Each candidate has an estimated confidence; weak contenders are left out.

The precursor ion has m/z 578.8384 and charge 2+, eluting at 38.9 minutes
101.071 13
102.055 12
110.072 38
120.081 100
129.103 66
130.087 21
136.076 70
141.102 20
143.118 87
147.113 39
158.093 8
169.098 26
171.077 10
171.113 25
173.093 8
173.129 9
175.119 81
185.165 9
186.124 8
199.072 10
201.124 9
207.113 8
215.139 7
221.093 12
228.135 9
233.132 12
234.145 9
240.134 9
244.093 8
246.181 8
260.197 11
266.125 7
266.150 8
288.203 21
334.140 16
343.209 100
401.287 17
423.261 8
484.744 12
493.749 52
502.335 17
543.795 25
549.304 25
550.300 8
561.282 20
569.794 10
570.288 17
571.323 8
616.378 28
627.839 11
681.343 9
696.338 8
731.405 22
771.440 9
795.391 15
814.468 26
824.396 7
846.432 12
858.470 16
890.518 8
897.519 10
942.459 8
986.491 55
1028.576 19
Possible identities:
#1 KGLSSILDPAR, probability 0.99
Molecular formula: C50H89N15O16
Error: +0.9 ppm
Protein: Rho guanine nucleotide exchange factor 1 (Arhgef1, Q61210)
Protein's organism: Mus musculus
Neutral mass: 1155.662 Da
Stretches of unproven order: S5-I6, L7-D8, P9-A10
Peaks accounted for: 158.093 y1-NH3, 169.098 b2-NH3, 175.119 y1, 186.124 b2, 228.135 b5-H2O++, 343.209 y3, 571.323 y5, 771.440 y7, 814.468 b8, 858.470 y8, 1028.576 y10

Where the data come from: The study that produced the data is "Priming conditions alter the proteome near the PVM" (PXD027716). Taxonomy: Mus musculus. Recorded for this sample: strain: T. gondii ME49 expressing GFP and luciferase; material: bone marrow-derived dendritic cells; treatment: Toxoplasma gondii infection; time: 2 h post-infection. Protein digestion was performed with trypsin. The spectra come from Q Exactive HF, and fragmentation was by HCD.